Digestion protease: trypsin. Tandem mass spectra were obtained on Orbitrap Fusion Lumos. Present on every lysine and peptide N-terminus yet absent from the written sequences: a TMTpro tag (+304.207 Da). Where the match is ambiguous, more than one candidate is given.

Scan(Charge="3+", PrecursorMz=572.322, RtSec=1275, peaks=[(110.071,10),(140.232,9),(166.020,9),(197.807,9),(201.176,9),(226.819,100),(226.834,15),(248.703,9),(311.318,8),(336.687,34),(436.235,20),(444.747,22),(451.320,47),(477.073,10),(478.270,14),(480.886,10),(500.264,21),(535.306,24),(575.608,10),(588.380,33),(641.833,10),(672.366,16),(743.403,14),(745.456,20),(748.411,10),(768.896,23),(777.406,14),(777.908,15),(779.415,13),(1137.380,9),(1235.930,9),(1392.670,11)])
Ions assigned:
451.320 y1 +K
588.380 y2 +H
535.306 b2 +TE
672.366 b3 +H
336.687 b3++
743.403 b4 +A
436.235 b5++ +Q
500.264 b6++ +Q
478.270 y5-NH3++
110.071 imm H
Peptide: TEHAQQQHK
Assignment confidence: secure, 99%
Chemical formula: C61[13C]14H121N19[15N]4O22; Calculated mass: 1713.9408 Da; Explained intensity: 39%; Bonds covered: 7 of 8; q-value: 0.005; Order taken from the database: T1-E2